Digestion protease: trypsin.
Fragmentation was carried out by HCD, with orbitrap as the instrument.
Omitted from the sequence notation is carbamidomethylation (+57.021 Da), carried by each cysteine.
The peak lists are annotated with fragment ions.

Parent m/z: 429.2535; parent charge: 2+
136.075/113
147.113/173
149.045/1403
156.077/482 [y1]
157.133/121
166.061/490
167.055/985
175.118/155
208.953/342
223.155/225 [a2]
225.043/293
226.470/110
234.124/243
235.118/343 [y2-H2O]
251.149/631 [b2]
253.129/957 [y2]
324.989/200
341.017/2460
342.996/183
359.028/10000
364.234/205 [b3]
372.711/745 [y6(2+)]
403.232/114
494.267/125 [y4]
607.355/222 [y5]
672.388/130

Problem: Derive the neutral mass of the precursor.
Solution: 856.492 Da, calculated as (m/z − 1.00728) × 2.

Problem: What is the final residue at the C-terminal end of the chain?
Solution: Histidine, symbol H.

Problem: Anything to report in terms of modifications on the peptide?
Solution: The answer is no.

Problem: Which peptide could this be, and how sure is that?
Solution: IHLLQPH (99%)

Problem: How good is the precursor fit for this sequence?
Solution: With a calculated m/z of 429.2532, the error comes to +0.6 ppm.

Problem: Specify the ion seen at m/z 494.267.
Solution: m/z 494.267 is due to y4, that is, the last 4 residues (LQPH), charge 1+.

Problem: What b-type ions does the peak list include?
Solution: b2 and b3.

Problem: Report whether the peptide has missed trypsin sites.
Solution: No missed sites.